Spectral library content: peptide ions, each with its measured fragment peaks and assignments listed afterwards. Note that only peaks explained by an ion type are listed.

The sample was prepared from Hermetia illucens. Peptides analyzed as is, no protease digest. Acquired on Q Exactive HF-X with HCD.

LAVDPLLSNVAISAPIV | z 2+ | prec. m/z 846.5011
328.223 1.00 y3
282.179 0.24 internal API
185.128 0.21 b2
923.522 0.15 b9
1022.588 0.14 b10
231.171 0.14 y2
1093.629 0.13 b11
624.373 0.10 internal PLLSNV
369.213 0.10 internal ISAP
399.220 0.10 b4
324.229 0.09 internal PLL
256.129 0.09 internal SAP
157.133 0.08 a2
906.485 0.07 b9-NH3
609.361 0.07 b6
722.443 0.06 b7
310.212 0.06 y3-H2O
895.528 0.05 a9
Confidence in the match: almost certain

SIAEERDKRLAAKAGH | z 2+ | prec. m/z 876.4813
867.971 1.00 parent-NH3++
801.375 0.78 b7
951.586 0.62 y9
867.475 0.35 parent-H2O++
676.384 0.26 y12++
798.949 0.20 b15++
611.858 0.16 y11++
156.077 0.12 y1
734.912 0.12 b13++
213.099 0.10 y2
686.342 0.08 b6
770.430 0.07 b14++
667.381 0.07 y7
284.134 0.06 y3
1066.599 0.06 y10
761.919 0.06 b14-NH3++
667.869 0.06 y12-NH3++
726.403 0.05 b13-NH3++
790.426 0.05 b15-NH3++
483.268 0.05 y5
244.130 0.04 internal DK
173.128 0.04 a2
195.088 0.03 y2-H2O
412.228 0.03 y4
554.306 0.03 y6
1451.771 0.03 b13-NH3
767.909 0.03 y14-NH3++
201.123 0.03 b2
1252.652 0.03 b11-NH3
Confidence in the match: almost certain

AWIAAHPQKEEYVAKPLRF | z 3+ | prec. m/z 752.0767
258.124 1.00 b2
532.324 0.61 y4
802.944 0.52 y13++
731.459 0.49 y6
999.555 0.43 y17++ isotope
942.515 0.37 y16++
230.129 0.36 a2
999.055 0.29 y17++
830.529 0.26 y7
1604.875 0.25 y13
371.208 0.22 b3
660.424 0.21 y5
650.344 0.17 b6
862.462 0.16 y14-H2O++
993.602 0.15 y8
226.119 0.12 internal PQ
871.468 0.12 y14++
1122.623 0.12 y9
159.092 0.11 immonium W
442.243 0.10 b4
906.988 0.10 y15++
280.139 0.10 internal AAH
393.222 0.10 internal IAAH
263.138 0.10 internal YV
209.102 0.10 internal AH
1251.659 0.08 y10
622.342 0.08 a6
1379.753 0.07 y11
628.674 0.07 y16+++
1261.639 0.07 b11
746.410 0.06 parent-NH3+++
200.139 0.06 internal AK
690.387 0.06 y11++
515.299 0.06 y4-NH3
497.296 0.06 y8++
513.282 0.05 b5
235.119 0.05 internal HP
875.458 0.05 b8
Confidence in the match: almost certain